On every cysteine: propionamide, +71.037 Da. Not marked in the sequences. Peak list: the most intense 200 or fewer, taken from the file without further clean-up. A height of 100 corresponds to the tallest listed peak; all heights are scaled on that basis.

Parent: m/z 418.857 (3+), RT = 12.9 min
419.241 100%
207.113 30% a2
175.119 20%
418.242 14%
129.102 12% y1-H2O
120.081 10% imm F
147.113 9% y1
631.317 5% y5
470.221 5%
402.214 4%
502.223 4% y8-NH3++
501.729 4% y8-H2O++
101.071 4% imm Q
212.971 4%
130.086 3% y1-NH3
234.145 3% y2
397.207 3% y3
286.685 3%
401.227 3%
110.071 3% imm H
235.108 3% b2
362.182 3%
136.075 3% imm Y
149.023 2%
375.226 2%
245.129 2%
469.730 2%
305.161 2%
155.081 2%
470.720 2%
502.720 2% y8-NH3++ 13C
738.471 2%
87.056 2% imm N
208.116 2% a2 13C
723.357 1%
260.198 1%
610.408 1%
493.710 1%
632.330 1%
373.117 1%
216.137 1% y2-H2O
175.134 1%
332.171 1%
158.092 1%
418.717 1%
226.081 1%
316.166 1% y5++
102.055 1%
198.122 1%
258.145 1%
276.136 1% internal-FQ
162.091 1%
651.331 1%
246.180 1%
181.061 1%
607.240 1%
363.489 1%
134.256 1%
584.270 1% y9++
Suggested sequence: SFQNM[+15.9949]PHYSK
Reliability: confident
Close rivals: none close
Modifications: oxidation on M5 | Formula: C55H79N15O17S | Calculated mass: 1253.5499 Da | Matched intensity: 35% | Bond coverage: 6 of 9 | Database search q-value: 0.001 | Protein's organism: Bos taurus

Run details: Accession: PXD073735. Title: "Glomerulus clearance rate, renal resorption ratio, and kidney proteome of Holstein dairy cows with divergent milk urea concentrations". The material is from Bos taurus. The sample: strain: German Holstein; material: kidney cortex and medulla; medium: total mixed ration, 15% crude protein. The proteins underwent trypsin digestion. The instrument was Q Exactive HF.